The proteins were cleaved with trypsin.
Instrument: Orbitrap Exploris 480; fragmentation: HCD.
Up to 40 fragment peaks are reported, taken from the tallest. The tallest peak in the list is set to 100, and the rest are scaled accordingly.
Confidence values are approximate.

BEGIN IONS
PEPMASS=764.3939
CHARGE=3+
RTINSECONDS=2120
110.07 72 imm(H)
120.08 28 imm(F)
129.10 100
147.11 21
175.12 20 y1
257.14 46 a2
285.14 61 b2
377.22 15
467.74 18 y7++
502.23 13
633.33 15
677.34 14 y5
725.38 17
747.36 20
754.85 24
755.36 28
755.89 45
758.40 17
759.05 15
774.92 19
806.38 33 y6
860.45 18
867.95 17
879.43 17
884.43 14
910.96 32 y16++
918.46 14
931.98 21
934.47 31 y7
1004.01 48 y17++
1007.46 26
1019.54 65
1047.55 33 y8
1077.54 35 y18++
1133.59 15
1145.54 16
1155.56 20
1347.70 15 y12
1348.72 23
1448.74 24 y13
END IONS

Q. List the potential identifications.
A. {"HFWSWVTGSGVLKEEMLER": 0.90}

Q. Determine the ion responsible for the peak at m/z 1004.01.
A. Ion y17++ is the peak at m/z 1004.01: the last 17 residues (WSWVTGSGVLKEEMLER), charge 2+.

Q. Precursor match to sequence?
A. theoretical_mz=764.3808; error=+17.2 ppm.